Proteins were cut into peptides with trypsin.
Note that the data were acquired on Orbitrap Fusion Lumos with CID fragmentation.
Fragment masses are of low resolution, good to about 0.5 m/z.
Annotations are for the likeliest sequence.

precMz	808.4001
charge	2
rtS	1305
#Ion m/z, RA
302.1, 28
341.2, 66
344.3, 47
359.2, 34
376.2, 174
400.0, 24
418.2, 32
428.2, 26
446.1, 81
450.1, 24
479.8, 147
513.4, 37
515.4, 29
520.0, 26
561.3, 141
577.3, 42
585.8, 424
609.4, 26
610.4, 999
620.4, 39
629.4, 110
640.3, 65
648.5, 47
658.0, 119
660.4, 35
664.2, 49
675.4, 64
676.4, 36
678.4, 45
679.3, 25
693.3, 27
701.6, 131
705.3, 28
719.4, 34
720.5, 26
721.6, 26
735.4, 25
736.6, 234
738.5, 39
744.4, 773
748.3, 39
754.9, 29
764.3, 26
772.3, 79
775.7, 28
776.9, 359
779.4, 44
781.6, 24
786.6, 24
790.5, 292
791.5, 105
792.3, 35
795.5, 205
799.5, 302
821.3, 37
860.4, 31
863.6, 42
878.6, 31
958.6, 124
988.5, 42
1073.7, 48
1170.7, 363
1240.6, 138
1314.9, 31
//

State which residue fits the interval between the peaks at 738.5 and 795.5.
The two peaks differ by 57.0; this matches glycine (G), residue mass 57.0.

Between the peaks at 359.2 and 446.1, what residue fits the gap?
The gap equals 86.9 and corresponds to serine (S), which has a residue mass of 87.0.

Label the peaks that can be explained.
{"376.2": "y1+ +K[TMT6plex]", "513.4": "y2+ +H", "610.4": "y3+ +P", "738.5": "y4+ +Q", "795.5": "y5+ +G", "958.6": "y6+ +Y", "479.8": "y6++", "1073.7": "y7+ +D", "1170.7": "y8+ +P", "585.8": "y8++", "629.4": "y9++ +S", "658.0": "y10++ +G", "701.6": "y11++ +S", "302.1": "b3+ +[Acetyl]-TAS", "359.2": "b4+ +G", "446.1": "b5+ +S", "821.3": "b8+ +PDY", "878.6": "b9+ +G", "1240.6": "b12+ +QPH", "721.6": "y4-NH3+", "341.2": "b4-H2O+", "428.2": "b5-H2O+", "640.3": "b7-H2O+", "860.4": "b9-H2O+", "988.5": "b10-H2O+", "418.2": "a5+", "799.5": "p-H2O++"}

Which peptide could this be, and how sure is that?
[Acetyl]-TASGSPDYGQPHK[TMT6plex]
Posterior probability: 99%
Lower-ranked matches: none in contention

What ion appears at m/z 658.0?
It is y10++ at m/z 658.0: the last 10 residues (GSPDYGQPHK), charge 2+.